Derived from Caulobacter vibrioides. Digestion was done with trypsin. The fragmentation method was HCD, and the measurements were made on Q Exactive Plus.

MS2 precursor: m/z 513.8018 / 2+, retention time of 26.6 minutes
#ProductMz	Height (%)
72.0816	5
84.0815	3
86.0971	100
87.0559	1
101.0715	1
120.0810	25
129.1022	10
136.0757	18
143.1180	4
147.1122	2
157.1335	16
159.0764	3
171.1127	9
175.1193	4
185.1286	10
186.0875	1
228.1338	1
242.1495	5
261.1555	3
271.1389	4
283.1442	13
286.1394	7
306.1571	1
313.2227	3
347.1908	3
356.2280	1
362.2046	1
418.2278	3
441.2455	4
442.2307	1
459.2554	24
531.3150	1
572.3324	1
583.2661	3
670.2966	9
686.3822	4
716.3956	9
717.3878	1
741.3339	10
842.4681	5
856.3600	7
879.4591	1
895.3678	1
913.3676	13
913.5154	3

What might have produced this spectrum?
IAGVNIPTNK, near certain

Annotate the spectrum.
72.0816 = immonium V | 84.0815 = immonium K-NH3 | 86.0971 = immonium L/I | 87.0559 = immonium N | 129.1022 = y1-H2O | 147.1122 = y1 | 157.1335 = a2 | 185.1286 = b2 | 228.1338 = internal NI | 242.1495 = b3 | 261.1555 = y2 | 271.1389 = internal GVN | 362.2046 = y3 | 441.2455 = y4-H2O | 442.2307 = y4-NH3 | 459.2554 = y4 | 572.3324 = y5 | 686.3822 = y6 | 842.4681 = y8 | 913.5154 = y9
Likely also present: LGDASYNMR/2 at m/z 513.74, with 171.1127 = b2 | 175.1193 = y1 | 286.1394 = b3 | 306.1571 = y2 | 583.2661 = y4 | 670.2966 = y5 | 741.3339 = y6 | 856.3600 = y7